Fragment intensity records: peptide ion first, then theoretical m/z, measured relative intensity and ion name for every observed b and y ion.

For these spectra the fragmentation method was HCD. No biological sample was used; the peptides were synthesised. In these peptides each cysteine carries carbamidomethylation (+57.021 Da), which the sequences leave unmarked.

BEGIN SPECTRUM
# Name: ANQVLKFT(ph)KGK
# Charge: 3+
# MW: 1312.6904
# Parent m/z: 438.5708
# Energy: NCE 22
mz	int	label
147.113	100	y1
186.087	470	b2
204.134	60	y2
314.146	240	b3
330.659	30	y5^2
332.229	30	y3
394.707	230	y6^2
413.214	80	b4
451.249	839	y7^2
500.783	829	y8^2
564.812	999	y9^2
621.834	529	y10^2
660.312	50	y5
END SPECTRUM

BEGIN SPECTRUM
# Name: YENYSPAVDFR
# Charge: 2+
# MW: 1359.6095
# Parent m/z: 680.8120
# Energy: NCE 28
mz	int	label
175.119	30	y1
293.113	390	b2
322.187	350	y2
352.690	40	y6^2
396.206	20	y7^2
407.156	310	b3
437.214	90	y3
536.283	30	y4
570.219	60	b4
607.320	40	y5
657.251	60	b5
704.373	999	y6
791.405	689	y7
954.468	240	y8
1068.511	450	y9
1197.553	40	y10
END SPECTRUM

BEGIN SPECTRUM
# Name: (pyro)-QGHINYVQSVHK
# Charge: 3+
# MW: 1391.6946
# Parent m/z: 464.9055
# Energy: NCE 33
mz	int	label
147.113	80	y1
235.640	20	y4^2
267.127	40	b5^2
284.172	360	y2
299.669	10	y5^2
306.120	230	b3
348.659	50	b6^2
349.203	20	y6^2
383.240	70	y3
419.204	190	b4
470.272	260	y4
533.247	999	b5
598.331	370	y5
696.310	579	b6
795.378	50	b7
END SPECTRUM

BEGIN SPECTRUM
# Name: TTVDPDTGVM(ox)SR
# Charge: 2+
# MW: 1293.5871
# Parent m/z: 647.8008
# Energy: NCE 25
mz	int	label
203.103	569	b2
262.151	30	y2
302.171	50	b3
409.186	50	y3
417.198	460	b4
439.705	739	y8^2
497.219	210	y9^2
508.255	20	y4
546.753	90	y10^2
565.276	110	y5
597.277	30	y11^2
629.278	10	b6
666.324	130	y6
730.325	20	b7
781.351	70	y7
878.404	999	y8
993.431	420	y9
1092.499	190	y10
END SPECTRUM

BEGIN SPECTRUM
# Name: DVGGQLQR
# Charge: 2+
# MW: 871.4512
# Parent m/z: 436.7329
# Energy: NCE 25
mz	int	label
175.119	30	y1
215.103	200	b2
272.124	20	b3
303.178	30	y2
329.685	20	y6^2
379.219	10	y7^2
416.262	60	y3
544.320	30	y4
601.342	70	y5
658.363	999	y6
END SPECTRUM